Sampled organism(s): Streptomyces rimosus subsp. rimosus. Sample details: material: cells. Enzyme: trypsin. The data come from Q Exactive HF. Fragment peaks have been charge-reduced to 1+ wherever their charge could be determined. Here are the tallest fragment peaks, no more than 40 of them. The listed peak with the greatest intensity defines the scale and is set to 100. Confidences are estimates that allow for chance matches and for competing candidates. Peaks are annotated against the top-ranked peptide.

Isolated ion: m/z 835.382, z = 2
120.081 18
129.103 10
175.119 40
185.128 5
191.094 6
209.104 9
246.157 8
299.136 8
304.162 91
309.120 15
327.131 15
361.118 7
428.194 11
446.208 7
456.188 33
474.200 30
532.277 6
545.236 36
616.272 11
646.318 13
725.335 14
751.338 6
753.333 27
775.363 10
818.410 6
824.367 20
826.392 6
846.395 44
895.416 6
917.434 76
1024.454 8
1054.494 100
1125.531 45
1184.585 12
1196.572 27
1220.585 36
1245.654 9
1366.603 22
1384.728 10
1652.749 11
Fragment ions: 120.081 immonium F | 175.119 y1 | 209.104 internal-AH | 299.136 a4 | 304.162 y2 | 309.120 b4-H2O | 327.131 b4 | 446.208 a5 | 456.188 b5-H2O | 474.200 b5 | 532.277 y4 | 545.236 b6 | 616.272 b7 | 646.318 y5 | 725.335 a8 | 753.333 b8 | 775.363 y6 | 824.367 b9 | 846.395 y7 | 895.416 b10 | 917.434 y8 | 1024.454 b11 | 1054.494 y9 | 1125.531 y10 | 1196.572 y11 | 1366.603 b14
Proposed sequence: [-17.0265]-QAGSFAAHAAENLDER
Assignment confidence: 0.99
Modifications: cyclisation to pyroglutamate on the N-terminus
Molecular formula: C70H104N22O26
Monoisotopic mass: 1668.7492 Da
Share of listed intensity explained: 84%
Bonds covered: 11 of 15
From protein: Large ribosomal subunit assembly factor BipA (typA, A0ABY3Z130)
Organism: Streptomyces rimosus
Residues whose order the peaks leave open: Q1-S4, L13-D14